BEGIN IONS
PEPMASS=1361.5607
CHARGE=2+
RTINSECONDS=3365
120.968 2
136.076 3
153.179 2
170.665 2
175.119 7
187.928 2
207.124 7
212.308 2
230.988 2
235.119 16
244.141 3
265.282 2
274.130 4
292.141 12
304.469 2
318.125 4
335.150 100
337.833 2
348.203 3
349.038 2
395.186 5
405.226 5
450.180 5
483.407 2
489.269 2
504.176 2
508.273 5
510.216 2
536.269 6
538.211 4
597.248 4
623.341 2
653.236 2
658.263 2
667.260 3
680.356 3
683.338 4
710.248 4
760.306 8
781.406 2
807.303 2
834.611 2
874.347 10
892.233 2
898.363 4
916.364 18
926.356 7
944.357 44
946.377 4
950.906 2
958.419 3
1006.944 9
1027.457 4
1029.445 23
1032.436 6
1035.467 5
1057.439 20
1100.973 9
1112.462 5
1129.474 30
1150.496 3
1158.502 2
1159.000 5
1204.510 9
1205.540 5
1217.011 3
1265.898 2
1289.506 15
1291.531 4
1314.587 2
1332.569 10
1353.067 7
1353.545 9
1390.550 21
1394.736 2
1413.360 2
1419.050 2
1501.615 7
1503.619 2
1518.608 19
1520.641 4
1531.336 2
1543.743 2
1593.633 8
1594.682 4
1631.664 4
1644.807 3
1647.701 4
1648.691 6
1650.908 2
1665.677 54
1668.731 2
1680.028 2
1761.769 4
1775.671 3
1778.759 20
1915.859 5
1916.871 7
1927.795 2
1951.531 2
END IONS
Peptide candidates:
1. AGYDDMGPHIFQTC(+57.02)PSANYFDC(+57.02)R, confident
Mods: carbamidomethylation on C14 and carbamidomethylation on C22
Molecular formula: C117H164N32O38S3
Theoretical neutral mass: 2721.1046 Da
Mass error: +0.8 ppm
Backbone bonds with an ion: 18 of 22
Neutral mass: 2721.107 Da
Order taken from the database: A1-D4, S16-A17
Fragment matches:
- y1, 175.12
- y2, 335.15
- y3, 450.18
- y4, 597.25
- y5, 760.31
- y6, 874.35
- y8, 1032.44
- y9, 1129.47
- y10, 1289.51
- y11, 1390.55
- y12, 1518.61
- y13, 1665.68
- y14, 1778.76
- y15, 1915.86
- y15(2+), 958.42
- y16(2+), 1006.94
- y17(2+), 1035.47
- y18(2+), 1100.97
- y19(2+), 1158.50
- b6, 653.24
- b7, 710.25
- b8, 807.30
- b9, 944.36
- b10, 1057.44
- b11, 1204.51
- b12, 1332.57
- b14, 1593.63
- y2-NH3, 318.13
- y9-NH3, 1112.46
- y13-H2O, 1647.70
- y14-NH3, 1761.77
- b5-H2O, 504.18
- b9-H2O, 926.36
- b12-NH3(2+), 658.26
- b17-NH3(2+), 916.36
- a10, 1029.45
- parent-NH3(2+), 1353.07
- internal PH-CO, 207.12
- internal PH, 235.12
- internal GPH, 292.14
- internal PHI, 348.20
- internal GPHI, 405.23
- imm(Y), 136.08
- y19(2+) isotope, 1159.00
- y13-H2O isotope, 1648.69
- y15 isotope, 1916.87

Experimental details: The sample material stems from Homo sapiens. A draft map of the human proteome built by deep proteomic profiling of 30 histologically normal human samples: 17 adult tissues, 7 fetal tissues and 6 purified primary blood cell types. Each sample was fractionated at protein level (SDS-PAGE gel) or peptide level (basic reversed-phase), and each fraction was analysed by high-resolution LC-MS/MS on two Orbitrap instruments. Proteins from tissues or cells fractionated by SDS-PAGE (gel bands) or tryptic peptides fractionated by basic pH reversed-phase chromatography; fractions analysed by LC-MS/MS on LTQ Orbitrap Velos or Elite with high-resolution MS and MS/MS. Sample conditions: clinical group: histologically normal; time: adult; material: monocytes; extract: basic reversed-phase peptide fractionation; method: basic reversed-phase fractionation, LTQ Orbitrap Elite; fraction: 15. Fragmentation by HCD.